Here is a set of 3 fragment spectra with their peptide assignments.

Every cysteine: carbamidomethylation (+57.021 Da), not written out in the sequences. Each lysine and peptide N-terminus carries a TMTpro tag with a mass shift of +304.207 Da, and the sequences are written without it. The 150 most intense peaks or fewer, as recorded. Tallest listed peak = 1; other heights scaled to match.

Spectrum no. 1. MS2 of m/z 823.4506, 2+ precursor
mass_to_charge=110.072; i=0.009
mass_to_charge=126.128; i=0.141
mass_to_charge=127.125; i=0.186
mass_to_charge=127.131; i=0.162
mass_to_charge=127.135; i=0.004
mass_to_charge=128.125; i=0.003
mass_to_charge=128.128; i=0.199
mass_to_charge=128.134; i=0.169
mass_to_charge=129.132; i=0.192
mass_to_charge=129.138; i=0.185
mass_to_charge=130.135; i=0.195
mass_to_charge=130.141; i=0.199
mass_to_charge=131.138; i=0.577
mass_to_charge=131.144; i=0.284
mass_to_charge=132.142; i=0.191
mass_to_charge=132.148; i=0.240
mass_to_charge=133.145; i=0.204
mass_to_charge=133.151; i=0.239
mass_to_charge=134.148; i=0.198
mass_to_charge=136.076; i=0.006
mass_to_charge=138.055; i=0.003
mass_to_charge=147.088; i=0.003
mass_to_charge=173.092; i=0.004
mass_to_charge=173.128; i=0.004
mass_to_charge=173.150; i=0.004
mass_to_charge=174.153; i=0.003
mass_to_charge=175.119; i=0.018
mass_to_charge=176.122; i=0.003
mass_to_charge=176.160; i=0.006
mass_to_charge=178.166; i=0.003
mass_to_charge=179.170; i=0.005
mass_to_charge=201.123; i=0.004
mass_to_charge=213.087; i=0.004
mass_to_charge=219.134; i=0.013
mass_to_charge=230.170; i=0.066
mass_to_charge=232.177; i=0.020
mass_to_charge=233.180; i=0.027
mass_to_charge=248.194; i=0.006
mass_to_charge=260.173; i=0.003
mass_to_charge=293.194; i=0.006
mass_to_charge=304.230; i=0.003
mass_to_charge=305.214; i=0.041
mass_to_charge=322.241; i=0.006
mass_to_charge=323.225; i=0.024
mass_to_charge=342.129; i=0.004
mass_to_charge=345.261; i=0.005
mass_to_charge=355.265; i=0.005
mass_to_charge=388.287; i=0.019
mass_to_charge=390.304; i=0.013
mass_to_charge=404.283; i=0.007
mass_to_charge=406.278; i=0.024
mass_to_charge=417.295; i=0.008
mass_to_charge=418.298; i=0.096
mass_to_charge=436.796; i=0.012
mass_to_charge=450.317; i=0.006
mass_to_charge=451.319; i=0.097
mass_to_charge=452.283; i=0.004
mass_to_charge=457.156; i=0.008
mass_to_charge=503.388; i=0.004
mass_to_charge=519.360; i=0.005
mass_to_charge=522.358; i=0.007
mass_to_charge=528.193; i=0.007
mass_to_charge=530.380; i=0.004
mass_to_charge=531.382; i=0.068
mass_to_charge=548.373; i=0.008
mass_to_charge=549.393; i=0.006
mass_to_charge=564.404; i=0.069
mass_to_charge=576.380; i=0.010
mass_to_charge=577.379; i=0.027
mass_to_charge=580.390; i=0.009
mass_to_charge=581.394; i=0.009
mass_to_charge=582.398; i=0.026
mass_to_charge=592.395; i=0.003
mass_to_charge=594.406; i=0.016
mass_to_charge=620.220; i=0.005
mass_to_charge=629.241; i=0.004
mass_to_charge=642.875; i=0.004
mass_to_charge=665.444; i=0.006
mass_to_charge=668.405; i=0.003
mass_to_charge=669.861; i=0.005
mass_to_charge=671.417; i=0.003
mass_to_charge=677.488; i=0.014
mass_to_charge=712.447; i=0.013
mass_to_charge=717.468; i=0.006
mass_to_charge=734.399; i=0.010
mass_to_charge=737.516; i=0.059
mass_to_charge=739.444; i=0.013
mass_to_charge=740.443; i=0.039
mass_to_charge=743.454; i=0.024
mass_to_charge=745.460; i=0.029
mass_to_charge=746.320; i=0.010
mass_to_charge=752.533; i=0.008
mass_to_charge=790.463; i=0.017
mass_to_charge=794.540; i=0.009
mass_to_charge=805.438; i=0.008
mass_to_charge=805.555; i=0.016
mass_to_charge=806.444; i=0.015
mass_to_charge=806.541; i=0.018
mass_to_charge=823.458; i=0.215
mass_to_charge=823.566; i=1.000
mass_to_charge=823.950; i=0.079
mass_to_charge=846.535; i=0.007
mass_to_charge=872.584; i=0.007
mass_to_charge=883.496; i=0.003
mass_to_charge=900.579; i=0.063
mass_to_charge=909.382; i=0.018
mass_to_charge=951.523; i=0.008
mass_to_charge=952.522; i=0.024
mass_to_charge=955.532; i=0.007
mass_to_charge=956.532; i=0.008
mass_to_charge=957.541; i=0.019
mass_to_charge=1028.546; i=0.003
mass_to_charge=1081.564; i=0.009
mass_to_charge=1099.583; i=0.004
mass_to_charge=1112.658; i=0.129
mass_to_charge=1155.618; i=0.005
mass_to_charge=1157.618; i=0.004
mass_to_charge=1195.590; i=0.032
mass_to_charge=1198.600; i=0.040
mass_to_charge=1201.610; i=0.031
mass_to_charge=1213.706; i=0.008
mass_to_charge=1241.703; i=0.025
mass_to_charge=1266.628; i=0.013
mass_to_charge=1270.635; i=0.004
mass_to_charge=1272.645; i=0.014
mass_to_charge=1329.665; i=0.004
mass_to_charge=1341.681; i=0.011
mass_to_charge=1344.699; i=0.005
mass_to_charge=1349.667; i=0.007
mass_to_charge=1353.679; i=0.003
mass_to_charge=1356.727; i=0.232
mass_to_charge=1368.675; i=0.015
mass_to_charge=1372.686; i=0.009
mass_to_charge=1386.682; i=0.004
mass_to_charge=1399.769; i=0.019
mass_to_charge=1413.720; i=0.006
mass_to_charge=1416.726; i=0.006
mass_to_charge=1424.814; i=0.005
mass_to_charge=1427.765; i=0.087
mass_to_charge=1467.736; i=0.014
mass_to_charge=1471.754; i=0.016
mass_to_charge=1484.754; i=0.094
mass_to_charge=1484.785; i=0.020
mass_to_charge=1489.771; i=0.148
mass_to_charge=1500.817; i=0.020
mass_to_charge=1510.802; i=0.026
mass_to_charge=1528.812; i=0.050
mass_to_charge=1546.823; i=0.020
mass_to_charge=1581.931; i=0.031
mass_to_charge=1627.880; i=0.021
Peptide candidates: {"KYPDEDATV": "confident"}
PTMs: only the fixed ones
Protein: Uncharacterized protein C17orf80 homolog isoform X1 (LOC103060541, A0A9F3W075)
Peak labels: 219.134 y2; 746.320 y7; 909.382 y8; 737.516 b1; 900.579 b2; 1112.658 b4; 1241.703 b5; 1356.727 b6; 1427.765 b7; 1528.812 b8; 201.123 y2-H2O; 669.861 b6-H2O++; 1510.802 b8-H2O; 872.584 a2; 1213.706 a5; 1399.769 a7; 1500.817 a8; 342.129 PDE internal; 457.156 PDED internal; 528.193 PDEDA internal; 629.241 PDEDAT internal; 136.076 Imm-Y; 305.214 cleaved tag; 126.128 tag reporter; 127.125 tag reporter; 127.131 tag reporter; 127.135 tag reporter; 128.125 tag reporter; 128.128 tag reporter; 128.134 tag reporter; 129.132 tag reporter; 129.138 tag reporter; 130.135 tag reporter; 130.141 tag reporter; 131.138 tag reporter; 131.144 tag reporter; 132.142 tag reporter; 132.148 tag reporter; 133.145 tag reporter; 133.151 tag reporter; 134.148 tag reporter

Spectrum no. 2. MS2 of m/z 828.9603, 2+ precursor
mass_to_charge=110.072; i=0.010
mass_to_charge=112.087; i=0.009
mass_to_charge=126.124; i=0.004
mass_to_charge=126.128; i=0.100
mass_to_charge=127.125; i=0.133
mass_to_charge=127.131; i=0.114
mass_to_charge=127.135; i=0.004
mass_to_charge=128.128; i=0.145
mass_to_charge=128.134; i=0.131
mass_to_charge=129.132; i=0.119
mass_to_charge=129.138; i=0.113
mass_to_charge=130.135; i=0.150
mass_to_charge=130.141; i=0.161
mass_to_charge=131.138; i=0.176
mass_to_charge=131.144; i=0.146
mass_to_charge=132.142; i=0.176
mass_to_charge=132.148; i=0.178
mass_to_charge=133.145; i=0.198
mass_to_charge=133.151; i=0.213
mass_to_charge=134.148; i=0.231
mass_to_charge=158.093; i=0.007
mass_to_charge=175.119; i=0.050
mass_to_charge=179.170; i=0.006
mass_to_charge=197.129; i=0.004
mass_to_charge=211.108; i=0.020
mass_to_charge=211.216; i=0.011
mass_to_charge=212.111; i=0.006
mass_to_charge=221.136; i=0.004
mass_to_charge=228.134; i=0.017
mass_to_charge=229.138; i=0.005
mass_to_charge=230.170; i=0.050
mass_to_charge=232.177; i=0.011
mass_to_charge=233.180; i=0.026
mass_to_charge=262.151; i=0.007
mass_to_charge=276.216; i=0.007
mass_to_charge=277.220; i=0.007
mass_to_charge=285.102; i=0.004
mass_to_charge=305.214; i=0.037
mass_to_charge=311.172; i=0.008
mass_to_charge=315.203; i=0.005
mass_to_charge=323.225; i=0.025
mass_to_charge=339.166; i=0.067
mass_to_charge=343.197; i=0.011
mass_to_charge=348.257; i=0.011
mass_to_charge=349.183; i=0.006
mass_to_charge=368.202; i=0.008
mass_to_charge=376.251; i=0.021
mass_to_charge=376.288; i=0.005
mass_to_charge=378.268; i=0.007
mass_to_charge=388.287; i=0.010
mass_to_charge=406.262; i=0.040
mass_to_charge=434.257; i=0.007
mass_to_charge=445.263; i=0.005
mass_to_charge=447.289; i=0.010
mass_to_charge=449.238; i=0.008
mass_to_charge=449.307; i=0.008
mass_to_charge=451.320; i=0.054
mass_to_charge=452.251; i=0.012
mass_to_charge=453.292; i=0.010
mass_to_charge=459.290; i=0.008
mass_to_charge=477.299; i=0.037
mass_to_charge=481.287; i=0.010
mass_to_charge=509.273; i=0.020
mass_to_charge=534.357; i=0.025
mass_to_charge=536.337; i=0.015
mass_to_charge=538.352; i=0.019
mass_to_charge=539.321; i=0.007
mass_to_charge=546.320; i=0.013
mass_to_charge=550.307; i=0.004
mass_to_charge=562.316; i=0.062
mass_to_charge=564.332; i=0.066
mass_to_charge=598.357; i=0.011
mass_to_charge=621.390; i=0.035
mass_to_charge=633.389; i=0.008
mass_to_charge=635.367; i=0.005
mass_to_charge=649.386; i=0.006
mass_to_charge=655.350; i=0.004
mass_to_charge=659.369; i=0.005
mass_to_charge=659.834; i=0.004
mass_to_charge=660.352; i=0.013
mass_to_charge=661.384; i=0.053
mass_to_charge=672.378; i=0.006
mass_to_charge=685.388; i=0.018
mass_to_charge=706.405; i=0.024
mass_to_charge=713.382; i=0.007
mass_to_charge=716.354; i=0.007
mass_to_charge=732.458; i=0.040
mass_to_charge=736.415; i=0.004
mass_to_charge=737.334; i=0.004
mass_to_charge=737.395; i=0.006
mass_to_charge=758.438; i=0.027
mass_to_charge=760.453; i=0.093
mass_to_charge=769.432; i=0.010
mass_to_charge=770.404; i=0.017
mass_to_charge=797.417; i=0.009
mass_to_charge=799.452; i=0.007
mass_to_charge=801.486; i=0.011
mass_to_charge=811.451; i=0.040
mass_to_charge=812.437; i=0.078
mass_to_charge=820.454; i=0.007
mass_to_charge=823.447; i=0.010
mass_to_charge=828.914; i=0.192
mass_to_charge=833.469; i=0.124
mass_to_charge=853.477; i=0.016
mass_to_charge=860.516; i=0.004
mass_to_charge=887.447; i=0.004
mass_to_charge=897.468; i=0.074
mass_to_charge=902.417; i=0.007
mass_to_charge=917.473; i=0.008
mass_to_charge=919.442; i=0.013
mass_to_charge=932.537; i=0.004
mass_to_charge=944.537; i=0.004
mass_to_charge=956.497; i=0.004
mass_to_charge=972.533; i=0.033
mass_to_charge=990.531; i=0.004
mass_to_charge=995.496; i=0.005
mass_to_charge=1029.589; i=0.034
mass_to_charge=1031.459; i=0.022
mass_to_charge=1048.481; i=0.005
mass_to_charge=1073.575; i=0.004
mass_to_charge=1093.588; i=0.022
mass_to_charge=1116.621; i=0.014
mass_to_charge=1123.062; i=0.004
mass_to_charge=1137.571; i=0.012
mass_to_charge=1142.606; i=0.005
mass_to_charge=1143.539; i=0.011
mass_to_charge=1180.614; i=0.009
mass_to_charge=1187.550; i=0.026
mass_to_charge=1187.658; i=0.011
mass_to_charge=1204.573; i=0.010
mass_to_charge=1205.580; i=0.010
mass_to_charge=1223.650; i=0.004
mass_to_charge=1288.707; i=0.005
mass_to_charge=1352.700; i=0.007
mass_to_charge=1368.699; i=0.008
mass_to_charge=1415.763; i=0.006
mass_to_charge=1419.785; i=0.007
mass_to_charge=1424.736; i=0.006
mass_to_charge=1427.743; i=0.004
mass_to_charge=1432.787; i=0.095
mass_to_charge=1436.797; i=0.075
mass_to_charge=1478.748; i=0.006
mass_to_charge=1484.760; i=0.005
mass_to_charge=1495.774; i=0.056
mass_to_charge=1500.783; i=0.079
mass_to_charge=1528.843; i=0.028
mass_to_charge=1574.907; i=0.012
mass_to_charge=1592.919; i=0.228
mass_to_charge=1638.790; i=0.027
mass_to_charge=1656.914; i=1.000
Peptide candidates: {"TASPVPDM(+15.99)SK": "confident"}
PTMs: oxidation on M8
Protein: Zinc finger CCHC domain-containing protein 8 (ZCCHC8, A0A9F2N2X1)
Peak labels: 451.320 y1; 538.352 y2; 685.388 y3; 897.468 y5; 449.238 y5++; 1093.588 y7; 1180.614 y8; 406.262 b1; 477.299 b2; 564.332 b3; 661.384 b4; 760.453 b5; 972.533 b7; 621.390 y3-CH4SO; 736.415 y4-CH4SO; 833.469 y5-CH4SO; 932.537 y6-CH4SO; 1029.589 y7-CH4SO; 1116.621 y8-CH4SO; 1187.658 y9-CH4SO; 459.290 b2-H2O; 546.320 b3-H2O; 1142.606 b9-CH4SO; 378.268 a1; 449.307 a2; 536.337 a3; 633.389 a4; 732.458 a5; 944.537 a7; 820.454 prec-NH3++; 1656.914 prec; 305.214 cleaved tag; 126.124 tag reporter; 126.128 tag reporter; 127.125 tag reporter; 127.131 tag reporter; 127.135 tag reporter; 128.128 tag reporter; 128.134 tag reporter; 129.132 tag reporter; 129.138 tag reporter; 130.135 tag reporter; 130.141 tag reporter; 131.138 tag reporter; 131.144 tag reporter; 132.142 tag reporter; 132.148 tag reporter; 133.145 tag reporter; 133.151 tag reporter; 134.148 tag reporter

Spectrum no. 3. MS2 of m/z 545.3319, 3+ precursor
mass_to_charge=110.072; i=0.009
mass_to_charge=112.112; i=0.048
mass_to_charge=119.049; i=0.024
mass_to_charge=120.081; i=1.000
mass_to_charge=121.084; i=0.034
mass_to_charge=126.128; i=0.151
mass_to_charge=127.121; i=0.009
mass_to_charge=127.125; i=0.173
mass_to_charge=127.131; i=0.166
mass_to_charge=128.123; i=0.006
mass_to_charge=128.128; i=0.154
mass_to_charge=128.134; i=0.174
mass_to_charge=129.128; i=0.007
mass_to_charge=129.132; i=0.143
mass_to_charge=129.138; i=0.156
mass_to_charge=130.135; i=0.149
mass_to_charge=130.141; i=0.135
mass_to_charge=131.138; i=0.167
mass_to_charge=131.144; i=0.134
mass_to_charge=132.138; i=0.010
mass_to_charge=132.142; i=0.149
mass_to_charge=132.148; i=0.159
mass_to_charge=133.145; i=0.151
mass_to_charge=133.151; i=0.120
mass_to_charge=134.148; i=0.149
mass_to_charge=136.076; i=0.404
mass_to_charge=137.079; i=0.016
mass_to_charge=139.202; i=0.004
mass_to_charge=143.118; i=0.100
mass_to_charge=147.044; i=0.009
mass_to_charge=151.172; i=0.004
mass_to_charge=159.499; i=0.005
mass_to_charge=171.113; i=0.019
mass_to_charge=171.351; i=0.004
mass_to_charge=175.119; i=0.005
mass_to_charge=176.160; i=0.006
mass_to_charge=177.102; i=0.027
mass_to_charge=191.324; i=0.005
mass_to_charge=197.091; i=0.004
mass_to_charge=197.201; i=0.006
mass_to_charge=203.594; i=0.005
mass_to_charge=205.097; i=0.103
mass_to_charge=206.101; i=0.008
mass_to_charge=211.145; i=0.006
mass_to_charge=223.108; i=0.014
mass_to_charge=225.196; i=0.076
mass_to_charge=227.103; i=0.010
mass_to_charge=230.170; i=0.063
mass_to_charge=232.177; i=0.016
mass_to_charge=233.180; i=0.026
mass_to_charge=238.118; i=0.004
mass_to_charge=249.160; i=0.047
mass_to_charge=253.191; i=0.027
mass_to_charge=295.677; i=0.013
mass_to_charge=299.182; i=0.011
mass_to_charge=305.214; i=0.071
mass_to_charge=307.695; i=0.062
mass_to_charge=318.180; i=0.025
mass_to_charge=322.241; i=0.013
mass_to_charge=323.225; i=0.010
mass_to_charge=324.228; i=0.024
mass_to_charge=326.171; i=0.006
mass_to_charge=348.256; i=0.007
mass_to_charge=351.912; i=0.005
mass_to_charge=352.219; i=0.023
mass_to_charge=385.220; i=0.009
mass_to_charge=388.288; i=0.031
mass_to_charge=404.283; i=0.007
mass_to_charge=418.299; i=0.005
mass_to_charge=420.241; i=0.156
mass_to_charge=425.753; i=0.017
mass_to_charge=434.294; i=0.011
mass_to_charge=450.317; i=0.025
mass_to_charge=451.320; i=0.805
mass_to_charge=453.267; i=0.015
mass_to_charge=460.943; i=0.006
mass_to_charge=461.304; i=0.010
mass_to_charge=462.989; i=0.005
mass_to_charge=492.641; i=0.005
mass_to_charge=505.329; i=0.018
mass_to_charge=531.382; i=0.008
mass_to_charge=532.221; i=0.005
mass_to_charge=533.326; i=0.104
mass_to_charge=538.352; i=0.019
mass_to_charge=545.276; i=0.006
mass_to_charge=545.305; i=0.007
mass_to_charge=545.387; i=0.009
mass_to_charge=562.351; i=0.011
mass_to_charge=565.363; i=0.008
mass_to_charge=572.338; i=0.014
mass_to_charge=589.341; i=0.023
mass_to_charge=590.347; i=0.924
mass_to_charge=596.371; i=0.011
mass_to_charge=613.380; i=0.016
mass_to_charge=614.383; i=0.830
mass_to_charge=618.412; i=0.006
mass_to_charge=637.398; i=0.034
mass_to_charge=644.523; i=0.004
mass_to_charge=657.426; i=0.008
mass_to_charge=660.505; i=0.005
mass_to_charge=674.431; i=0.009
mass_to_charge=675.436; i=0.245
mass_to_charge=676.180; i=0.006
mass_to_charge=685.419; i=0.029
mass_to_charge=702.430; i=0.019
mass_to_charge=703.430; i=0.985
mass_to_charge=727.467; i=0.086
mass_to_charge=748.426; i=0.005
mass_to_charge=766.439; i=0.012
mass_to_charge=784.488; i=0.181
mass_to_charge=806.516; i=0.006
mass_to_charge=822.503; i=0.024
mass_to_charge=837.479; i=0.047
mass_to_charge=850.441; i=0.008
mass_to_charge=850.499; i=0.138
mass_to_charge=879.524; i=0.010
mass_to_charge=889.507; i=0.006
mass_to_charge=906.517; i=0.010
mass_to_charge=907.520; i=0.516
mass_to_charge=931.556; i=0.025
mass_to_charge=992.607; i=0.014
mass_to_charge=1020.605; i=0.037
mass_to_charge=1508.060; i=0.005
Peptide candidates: {"DLGIFGLYK": "confident"}
PTMs: only the fixed ones
Protein: Calcium-binding mitochondrial carrier protein Aralar1 (SLC25A12, A0A9F2QY69)
Peak labels: 451.320 y1; 614.383 y2; 307.695 y2++; 727.467 y3; 784.488 y4; 931.556 y5; 420.241 b1; 533.326 b2; 590.347 b3; 703.430 b4; 850.499 b5; 907.520 b6; 1020.605 b7; 434.294 y1-NH3; 596.371 y2-H2O; 299.182 y2-NH3++; 572.338 b3-H2O; 685.419 b4-H2O; 889.507 b6-H2O; 505.329 a2; 562.351 a3; 675.436 a4; 822.503 a5; 879.524 a6; 992.607 a7; 143.118 LG-CO internal; 171.113 LG internal; 177.102 FG-CO internal; 205.097 FG internal; 318.180 GIF internal; 120.081 Imm-F; 136.076 Imm-Y; 305.214 cleaved tag; 126.128 tag reporter; 127.121 tag reporter; 127.125 tag reporter; 127.131 tag reporter; 128.123 tag reporter; 128.128 tag reporter; 128.134 tag reporter; 129.128 tag reporter; 129.132 tag reporter; 129.138 tag reporter; 130.135 tag reporter; 130.141 tag reporter; 131.138 tag reporter; 131.144 tag reporter; 132.138 tag reporter; 132.142 tag reporter; 132.148 tag reporter; 133.145 tag reporter; 133.151 tag reporter; 134.148 tag reporter; 121.084 Imm-F M+1; 137.079 Imm-Y M+1; 206.101 FG internal M+1

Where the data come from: Organism(s): Python bivittatus. Protease used: trypsin. MS instrument: Q Exactive HF-X. These are deconvoluted peaks, so an ion of higher charge, the precursor included, can appear at its 1+ m/z.